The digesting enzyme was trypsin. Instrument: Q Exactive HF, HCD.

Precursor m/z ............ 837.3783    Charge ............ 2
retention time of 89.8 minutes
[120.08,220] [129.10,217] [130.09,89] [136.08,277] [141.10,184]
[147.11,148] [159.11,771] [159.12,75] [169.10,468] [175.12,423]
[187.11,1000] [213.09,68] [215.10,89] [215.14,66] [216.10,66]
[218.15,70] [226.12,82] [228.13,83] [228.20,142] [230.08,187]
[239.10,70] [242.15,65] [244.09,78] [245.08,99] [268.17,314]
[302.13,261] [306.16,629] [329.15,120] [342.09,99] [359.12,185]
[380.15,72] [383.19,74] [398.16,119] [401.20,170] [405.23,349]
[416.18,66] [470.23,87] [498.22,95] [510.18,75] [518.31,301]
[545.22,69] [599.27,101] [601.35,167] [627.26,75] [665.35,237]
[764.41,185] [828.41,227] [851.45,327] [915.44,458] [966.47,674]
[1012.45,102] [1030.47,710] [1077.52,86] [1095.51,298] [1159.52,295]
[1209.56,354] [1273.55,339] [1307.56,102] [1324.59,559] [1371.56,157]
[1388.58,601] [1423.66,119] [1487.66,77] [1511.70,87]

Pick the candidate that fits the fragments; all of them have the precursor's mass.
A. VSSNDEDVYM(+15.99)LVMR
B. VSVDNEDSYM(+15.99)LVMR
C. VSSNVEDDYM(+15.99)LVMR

B = VSVDNEDSYM(+15.99)LVMR. Matching b and y ions: 8 for A, 14 for B and 8 for C.

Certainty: confident
Annotated peaks:
ion	m/z
imm(Y)	136.08
a2+	159.11
b2-H2O+	169.10
y1+	175.12
b2+	187.11
int VD	215.10
int NE-CO	216.10
int DN	230.08
int NE	244.09
int ED	245.08
b3-H2O+	268.17
int SVD	302.13
y2+	306.16
int VDN	329.15
int DNE	359.12
b4-H2O+	383.19
b4+	401.20
y3+	405.23
int SVDN	416.18
b5-NH3+	498.22
y4+	518.31
y5-CH4SO+	601.35
b6-NH3+	627.26
y5+	665.35
y6-CH4SO+	764.41
y6+	828.41
y7-CH4SO+	851.45
y7+	915.44
y8-CH4SO+	966.47
y8-H2O+	1012.45
y8+	1030.47
y9-CH4SO+	1095.51
y9+	1159.52
y10-CH4SO+	1209.56
y10+	1273.55
y11-CH4SO+	1324.59
y11-NH3+	1371.56
y11+	1388.58
y12-CH4SO+	1423.66
y12+	1487.66